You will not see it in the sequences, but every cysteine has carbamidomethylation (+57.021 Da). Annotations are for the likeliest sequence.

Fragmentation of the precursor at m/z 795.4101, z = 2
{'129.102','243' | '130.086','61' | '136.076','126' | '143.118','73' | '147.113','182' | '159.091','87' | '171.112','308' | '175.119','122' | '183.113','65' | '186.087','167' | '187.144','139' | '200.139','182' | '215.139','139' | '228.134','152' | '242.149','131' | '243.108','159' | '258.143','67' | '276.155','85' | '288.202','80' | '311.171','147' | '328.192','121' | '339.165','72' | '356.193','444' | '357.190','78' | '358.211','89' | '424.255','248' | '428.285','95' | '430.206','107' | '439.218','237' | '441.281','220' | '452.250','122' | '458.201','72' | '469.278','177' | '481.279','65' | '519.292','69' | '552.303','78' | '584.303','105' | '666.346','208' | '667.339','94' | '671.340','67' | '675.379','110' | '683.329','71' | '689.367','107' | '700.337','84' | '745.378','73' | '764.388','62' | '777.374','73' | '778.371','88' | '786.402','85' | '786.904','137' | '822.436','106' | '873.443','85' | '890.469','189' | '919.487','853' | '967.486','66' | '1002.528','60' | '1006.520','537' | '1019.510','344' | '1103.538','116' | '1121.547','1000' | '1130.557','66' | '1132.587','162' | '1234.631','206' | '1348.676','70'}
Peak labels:
147.113  y1
276.155  y2
439.218  y3
552.303  y4
666.346  y5
822.436  y7
919.487  y8
1006.520  y9
1121.547  y10
1234.631  y11
1348.676  y12
171.112  b2
242.149  b3
356.193  b4
469.278  b5
584.303  b6
671.340  b7
129.102  y1-H2O
130.086  y1-NH3
258.143  y2-H2O
1103.538  y10-H2O
339.165  b4-NH3
452.250  b5-NH3
143.118  a2
441.281  a5
786.402  prec-H2O^2
786.904  prec-NH3^2
186.087  int AN
200.139  int NI-CO
228.134  int NI
243.108  int GAN
481.279  int PGVNI
136.076  immonium Y
Assignment: LGANIDSPGVNIYEK (0.99)
Mass error: -2.5 ppm | Explained intensity: 67% | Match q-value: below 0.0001 | Neutral mass: 1588.806 Da
Looks chimeric with: VGDWIESQGVSGTVR, charge 2, m/z 795.40; its peaks: y1 175.119, b4 458.201, y5 519.292, y7 675.379, y9 890.469, y10 1019.510, y11 1132.587

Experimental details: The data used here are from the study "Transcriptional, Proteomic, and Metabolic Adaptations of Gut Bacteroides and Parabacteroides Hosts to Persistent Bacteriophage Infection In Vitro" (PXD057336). Protease: trypsin. The instrument in this experiment was Orbitrap Exploris 480; ions were fragmented by HCD.